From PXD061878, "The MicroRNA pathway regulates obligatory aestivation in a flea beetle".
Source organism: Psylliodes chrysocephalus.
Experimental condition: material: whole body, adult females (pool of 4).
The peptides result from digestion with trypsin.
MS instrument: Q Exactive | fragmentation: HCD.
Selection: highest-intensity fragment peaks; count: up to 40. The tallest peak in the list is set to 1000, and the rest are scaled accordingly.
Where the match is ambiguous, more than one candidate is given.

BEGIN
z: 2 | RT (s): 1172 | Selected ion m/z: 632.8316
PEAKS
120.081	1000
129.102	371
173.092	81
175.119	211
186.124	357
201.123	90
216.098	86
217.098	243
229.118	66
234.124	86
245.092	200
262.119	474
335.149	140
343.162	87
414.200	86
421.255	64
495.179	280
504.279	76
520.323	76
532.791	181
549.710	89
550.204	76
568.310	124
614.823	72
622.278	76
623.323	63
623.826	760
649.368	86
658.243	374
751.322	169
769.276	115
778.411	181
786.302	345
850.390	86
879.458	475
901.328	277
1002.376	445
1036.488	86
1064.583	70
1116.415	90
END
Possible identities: {"EAGKTEEVVFR": "99%"}
PTMs: none; Monoisotopic mass: 1263.6459 Da; Share of listed intensity explained: 47%; Cleavages seen: 9 of 10; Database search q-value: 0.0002; Protein match: Triosephosphate isomerase (PSYICH_LOCUS10982, A0A9P0GCX0)
Matched peaks: [(120.081, "F immonium"), (173.092, "a2"), (175.119, "y1"), (186.124, "int. GK"), (201.123, "int. EV-CO"), (229.118, "int. EV"), (421.255, "y3"), (504.279, "y8(2+)"), (520.323, "y4"), (532.791, "y9(2+)"), (568.310, "y10(2+)"), (623.826, "parent-H2O(2+)"), (649.368, "y5"), (778.411, "y6"), (879.458, "y7"), (1064.583, "y9")]
Looks chimeric with: FNTDQYC(cam)C(cam)R [z=2] - b2 262.119, y2 335.149, y3 495.179, y4 658.243, y5 786.302, y6 901.328, y7 1002.376, y8 1116.415